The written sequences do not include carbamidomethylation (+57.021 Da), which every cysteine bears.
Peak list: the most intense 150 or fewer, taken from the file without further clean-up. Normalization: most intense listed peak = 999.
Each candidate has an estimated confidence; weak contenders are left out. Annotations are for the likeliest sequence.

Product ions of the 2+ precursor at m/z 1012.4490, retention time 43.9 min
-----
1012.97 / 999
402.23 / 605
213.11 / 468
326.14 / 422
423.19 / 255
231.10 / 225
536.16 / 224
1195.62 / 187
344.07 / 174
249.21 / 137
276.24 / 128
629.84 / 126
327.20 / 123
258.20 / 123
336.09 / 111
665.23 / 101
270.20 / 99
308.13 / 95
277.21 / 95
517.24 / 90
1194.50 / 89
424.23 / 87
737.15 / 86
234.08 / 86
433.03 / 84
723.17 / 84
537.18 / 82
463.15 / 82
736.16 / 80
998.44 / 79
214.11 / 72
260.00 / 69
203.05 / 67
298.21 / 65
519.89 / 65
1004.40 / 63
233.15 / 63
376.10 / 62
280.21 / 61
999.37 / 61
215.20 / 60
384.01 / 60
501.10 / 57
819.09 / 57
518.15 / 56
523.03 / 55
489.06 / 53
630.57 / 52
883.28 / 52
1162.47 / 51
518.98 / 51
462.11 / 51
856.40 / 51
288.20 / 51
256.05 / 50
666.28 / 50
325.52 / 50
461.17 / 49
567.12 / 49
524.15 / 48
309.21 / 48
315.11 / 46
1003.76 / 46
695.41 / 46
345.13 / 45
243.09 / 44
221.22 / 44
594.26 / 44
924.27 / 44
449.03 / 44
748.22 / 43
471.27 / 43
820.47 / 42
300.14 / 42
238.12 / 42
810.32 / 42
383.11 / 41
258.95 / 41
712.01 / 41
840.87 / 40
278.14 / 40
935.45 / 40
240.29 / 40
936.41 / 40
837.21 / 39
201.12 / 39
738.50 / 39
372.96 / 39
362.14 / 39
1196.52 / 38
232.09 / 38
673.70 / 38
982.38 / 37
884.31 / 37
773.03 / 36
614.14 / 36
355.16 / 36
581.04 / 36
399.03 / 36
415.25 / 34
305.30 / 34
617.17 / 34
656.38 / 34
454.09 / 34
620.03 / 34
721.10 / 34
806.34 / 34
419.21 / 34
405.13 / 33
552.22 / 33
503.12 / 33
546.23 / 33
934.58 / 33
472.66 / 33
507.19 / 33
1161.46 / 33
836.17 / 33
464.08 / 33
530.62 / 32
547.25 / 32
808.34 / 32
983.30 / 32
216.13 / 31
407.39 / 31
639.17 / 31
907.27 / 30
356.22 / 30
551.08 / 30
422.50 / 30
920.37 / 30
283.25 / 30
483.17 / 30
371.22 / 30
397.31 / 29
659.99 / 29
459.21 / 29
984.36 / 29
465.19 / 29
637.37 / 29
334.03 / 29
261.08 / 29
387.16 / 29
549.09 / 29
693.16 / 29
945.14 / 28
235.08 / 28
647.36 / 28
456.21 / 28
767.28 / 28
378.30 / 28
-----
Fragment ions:
203.05 → a2
213.11 → b2-18
231.10 → b2
276.24 → y2
326.14 → b3-18
344.07 → b3
423.19 → y3
424.23 → y3 iso1
489.06 → b4-18
507.19 → b4
536.16 → y4
537.18 → y4 iso1
546.23 → b5-18
629.84 → y10(2+)
665.23 → y5
666.28 → y5 iso1
736.16 → y6
748.22 → b7-18
883.28 → y7
884.31 → y7 iso1
998.44 → y8
999.37 → y8 iso1
1161.46 → y9
Match: ETIYGDSPYDM[Oxidation]AELFEK [99%]
Formula: C90H130N18O33S | Theoretical neutral mass: 2022.8768 Da | Precursor mass error: +3.3 ppm | Bonds covered: 12 of 16 | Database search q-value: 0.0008 | Measured neutral mass: 2022.883 Da

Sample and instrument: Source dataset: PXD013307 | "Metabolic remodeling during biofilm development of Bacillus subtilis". Source organism: Bacillus subtilis subsp. subtilis NCIB 3610 = ATCC 6051 = DSM 10. The sample: strain: NCIB 3610; material: pellicle biofilm cells; time: 28 h. The digest was prepared with trypsin. Spectra were acquired by HCD fragmentation. Fragments were measured at unit resolution, so match them within 0.5 m/z.